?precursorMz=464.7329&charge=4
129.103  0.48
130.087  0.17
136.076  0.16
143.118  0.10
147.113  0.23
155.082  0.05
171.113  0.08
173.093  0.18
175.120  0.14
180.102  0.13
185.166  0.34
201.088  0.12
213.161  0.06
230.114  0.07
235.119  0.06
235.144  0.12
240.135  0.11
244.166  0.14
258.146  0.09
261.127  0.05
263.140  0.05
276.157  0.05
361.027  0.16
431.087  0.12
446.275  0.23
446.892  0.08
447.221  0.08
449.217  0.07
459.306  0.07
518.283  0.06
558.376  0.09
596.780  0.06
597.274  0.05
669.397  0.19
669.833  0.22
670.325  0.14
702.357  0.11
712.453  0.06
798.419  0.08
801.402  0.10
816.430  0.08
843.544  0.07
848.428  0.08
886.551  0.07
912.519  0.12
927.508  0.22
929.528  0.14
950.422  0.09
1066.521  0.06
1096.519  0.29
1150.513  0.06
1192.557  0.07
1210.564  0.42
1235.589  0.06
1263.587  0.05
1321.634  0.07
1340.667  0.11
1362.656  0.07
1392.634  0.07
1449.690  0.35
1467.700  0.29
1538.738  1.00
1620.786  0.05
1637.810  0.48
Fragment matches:
147.113  y(1) +K
276.157  y(2) +E
518.283  y(4) +EL
801.402  y(7) +PAD
171.113  b(1) +(+57.02)-L
129.103  y(1)-H2O
130.087  y(1)-NH3
258.146  y(2)-H2O
143.118  a(1)
Possible peptides:
#1 (+57.02)-LVAEKNPDMPADELEK | 20%
#2 LVAEKNPDM(+57.02)PADELEK | 5%
Precursor neutral mass: 1854.902 Da

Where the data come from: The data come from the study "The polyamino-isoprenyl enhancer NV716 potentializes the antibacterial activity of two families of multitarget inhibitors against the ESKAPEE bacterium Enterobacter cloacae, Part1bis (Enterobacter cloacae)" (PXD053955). Taxonomy: Enterobacter cloacae. Conditions of this sample: strain: ATCC 23355; material: cell lysate; extract: streptavidin enrichment of click-labelled proteins. Protease: trypsin. Note that the instrument was Q Exactive Plus. Peaks come from MaxQuant's processed lists, in which most multiply charged fragments are given as 1+.